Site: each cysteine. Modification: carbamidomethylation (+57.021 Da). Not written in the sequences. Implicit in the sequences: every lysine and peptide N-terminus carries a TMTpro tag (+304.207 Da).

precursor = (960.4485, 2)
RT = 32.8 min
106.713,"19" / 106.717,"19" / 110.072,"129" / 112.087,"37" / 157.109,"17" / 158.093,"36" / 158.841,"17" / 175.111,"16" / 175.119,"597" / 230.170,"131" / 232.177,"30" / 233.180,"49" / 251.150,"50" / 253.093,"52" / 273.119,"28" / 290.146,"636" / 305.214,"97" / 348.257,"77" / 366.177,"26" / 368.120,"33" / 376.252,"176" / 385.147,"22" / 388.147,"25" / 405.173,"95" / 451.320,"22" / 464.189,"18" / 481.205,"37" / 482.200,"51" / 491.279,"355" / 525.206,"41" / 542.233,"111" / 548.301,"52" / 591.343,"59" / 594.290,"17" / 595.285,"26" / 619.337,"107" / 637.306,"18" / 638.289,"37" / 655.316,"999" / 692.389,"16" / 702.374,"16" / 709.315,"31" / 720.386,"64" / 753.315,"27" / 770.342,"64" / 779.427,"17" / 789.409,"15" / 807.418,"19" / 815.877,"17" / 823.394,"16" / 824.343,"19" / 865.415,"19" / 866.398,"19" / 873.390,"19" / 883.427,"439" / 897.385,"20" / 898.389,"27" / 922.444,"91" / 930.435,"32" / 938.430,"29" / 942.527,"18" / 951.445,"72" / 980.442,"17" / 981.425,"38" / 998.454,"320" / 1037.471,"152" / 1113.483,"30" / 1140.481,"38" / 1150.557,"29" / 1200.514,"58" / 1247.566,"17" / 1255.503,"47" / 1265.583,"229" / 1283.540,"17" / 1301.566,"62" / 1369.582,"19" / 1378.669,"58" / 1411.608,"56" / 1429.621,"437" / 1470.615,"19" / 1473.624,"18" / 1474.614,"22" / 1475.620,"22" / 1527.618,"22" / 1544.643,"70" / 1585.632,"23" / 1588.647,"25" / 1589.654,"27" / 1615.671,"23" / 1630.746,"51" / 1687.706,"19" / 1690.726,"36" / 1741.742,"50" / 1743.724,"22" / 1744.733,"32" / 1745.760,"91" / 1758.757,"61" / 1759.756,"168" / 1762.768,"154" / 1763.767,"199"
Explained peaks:
* 110.072 = imm H
* 112.087 = imm R-NH3
* 157.109 = y1-H2O
* 158.093 = y1-NH3
* 175.119 = y1
* 251.150 = LH internal
* 253.093 = HD internal
* 273.119 = y2-NH3
* 290.146 = y2
* 305.214 = intact tag
* 348.257 = a1
* 366.177 = DLH internal
* 368.120 = HDD internal
* 376.252 = b1
* 388.147 = y3-NH3
* 405.173 = y3
* 481.205 = DLHD internal
* 491.279 = b2
* 525.206 = y4-NH3
* 542.233 = y4
* 548.301 = b3
* 591.343 = a4
* 619.337 = b4
* 637.306 = y5-H2O
* 638.289 = y5-NH3
* 655.316 = y5
* 692.389 = a5
* 702.374 = b5-H2O
* 720.386 = b5
* 753.315 = y6-NH3
* 770.342 = y6
* 779.427 = a6
* 789.409 = b6-H2O
* 807.418 = b6
* 815.877 = b13++
* 865.415 = y7-H2O
* 866.398 = y7-NH3
* 873.390 = b14++
* 883.427 = y7
* 922.444 = b7
* 951.445 = precursor-H2O++
* 980.442 = y8-H2O
* 981.425 = y8-NH3
* 998.454 = y8
* 1037.471 = b8
* 1113.483 = y9
* 1150.557 = b9
* 1200.514 = y10
* 1247.566 = b10-H2O
* 1265.583 = b10
* 1283.540 = y11-H2O
* 1301.566 = y11
* 1378.669 = b11
* 1411.608 = y13-H2O
* 1429.621 = y13
* 1527.618 = y14-NH3
* 1544.643 = y14
* 1630.746 = b13
Best hit: ADGATSDDLDLHDDR
Probability correct: 99%
PTMs: only the fixed ones
Matched intensity: 79%
Bonds covered: 14 of 14
Source protein: Tight junction protein 1 (TJP1, Q07157)
Stretches of unproven order: none

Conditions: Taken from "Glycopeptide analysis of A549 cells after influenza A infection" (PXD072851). The protease here was trypsin. Method used for fragmentation: HCD.